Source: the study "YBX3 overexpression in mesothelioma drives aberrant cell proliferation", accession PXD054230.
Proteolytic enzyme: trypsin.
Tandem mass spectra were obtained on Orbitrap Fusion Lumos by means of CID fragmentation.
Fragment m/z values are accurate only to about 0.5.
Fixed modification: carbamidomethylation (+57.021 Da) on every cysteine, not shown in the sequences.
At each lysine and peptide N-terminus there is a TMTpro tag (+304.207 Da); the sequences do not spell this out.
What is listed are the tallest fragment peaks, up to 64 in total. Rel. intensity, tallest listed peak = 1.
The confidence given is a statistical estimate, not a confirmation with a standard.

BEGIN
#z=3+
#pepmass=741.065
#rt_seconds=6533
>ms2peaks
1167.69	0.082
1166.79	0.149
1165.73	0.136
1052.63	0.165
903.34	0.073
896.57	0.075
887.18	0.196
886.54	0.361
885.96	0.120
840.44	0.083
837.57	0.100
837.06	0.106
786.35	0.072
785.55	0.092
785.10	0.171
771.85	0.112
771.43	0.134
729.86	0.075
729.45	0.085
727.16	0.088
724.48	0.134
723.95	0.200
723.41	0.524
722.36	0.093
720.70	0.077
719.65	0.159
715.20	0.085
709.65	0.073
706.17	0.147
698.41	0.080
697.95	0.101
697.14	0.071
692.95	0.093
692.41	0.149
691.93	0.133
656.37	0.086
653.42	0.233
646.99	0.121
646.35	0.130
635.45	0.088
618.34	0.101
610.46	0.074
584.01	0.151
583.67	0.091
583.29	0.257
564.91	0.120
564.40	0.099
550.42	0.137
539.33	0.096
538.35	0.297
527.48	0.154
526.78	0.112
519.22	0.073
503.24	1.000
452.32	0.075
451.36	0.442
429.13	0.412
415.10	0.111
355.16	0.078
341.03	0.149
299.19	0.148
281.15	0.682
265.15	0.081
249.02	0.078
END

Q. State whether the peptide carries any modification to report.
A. No.

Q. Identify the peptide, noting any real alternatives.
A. ILDGMFAICGVSDSK
Estimated confidence: 0.99

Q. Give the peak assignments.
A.
* 723.41 = y4-NH3
* 451.36 = y1
* 538.35 = y2
* 583.29 = b8^2
* 653.42 = y3
* 785.10 = b12^2
* 1052.63 = b7
* 1165.73 = b8
* 691.93 = b10^2
* 646.35 = b3
* 885.96 = b14^2
* 526.78 = b7^2
* 837.06 = y13-H2O^2
* 539.33 = y2 isotope
* 635.45 = y3-H2O
* 896.57 = y6
* 452.32 = y1 isotope

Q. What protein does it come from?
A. Histidine--tRNA ligase, cytoplasmic (HARS1, P12081), residues 216 to 230.

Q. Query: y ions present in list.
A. y1, y2, y3 and y6.

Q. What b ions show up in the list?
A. b3, b7, b8, b10, b12 and b14.